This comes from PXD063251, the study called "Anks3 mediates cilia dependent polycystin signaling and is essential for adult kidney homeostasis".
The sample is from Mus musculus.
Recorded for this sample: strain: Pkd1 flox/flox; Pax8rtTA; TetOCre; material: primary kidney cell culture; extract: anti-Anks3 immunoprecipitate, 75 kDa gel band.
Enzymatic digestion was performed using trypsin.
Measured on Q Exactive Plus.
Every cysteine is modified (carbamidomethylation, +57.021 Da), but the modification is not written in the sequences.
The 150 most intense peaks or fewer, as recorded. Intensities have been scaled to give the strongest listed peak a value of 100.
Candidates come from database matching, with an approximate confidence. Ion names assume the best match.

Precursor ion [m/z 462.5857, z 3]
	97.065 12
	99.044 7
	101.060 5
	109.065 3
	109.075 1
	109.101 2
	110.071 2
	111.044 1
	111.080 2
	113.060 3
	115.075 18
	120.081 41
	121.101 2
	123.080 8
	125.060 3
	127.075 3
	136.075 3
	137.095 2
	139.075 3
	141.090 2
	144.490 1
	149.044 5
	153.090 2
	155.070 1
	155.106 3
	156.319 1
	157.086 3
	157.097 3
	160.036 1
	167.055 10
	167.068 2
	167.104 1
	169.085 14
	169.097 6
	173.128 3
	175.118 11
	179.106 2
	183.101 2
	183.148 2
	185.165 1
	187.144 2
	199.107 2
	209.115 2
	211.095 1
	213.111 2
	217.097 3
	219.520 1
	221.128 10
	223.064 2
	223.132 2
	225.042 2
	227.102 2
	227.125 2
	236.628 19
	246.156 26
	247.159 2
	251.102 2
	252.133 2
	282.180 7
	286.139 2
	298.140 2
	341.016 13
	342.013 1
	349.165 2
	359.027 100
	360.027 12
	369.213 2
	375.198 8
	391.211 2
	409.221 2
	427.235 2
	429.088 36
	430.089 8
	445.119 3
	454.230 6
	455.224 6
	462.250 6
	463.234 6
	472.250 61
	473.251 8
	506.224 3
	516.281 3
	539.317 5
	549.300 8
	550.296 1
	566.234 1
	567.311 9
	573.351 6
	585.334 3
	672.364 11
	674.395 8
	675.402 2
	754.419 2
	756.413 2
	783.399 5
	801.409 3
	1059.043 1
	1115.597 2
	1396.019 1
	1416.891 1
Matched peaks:
y1: 175.118
y2: 246.156
y3: 375.198
y4: 472.250
y4^2+: 236.628
y5: 585.334
y6: 672.364
b3: 286.139
b5: 454.230
b6: 567.311
b8: 801.409
y4-17: 455.224
b6-18: 549.300
b8-18: 783.399
a2: 157.097
a6: 539.317
int(PAL): 282.180
int(PEA): 298.140
int(PALFS): 516.281
immonium F: 120.081
y2 iso1: 247.159
y4 iso1: 473.251
Match: SPTPALFSLPEAR
Posterior probability: 99%
Modifications: none; Molecular formula: C63H100N16O19; Theoretical neutral mass: 1384.7351 Da; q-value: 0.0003; From protein: THO complex subunit 1 (Thoc1, Q8R3N6); Neutral mass: 1384.735 Da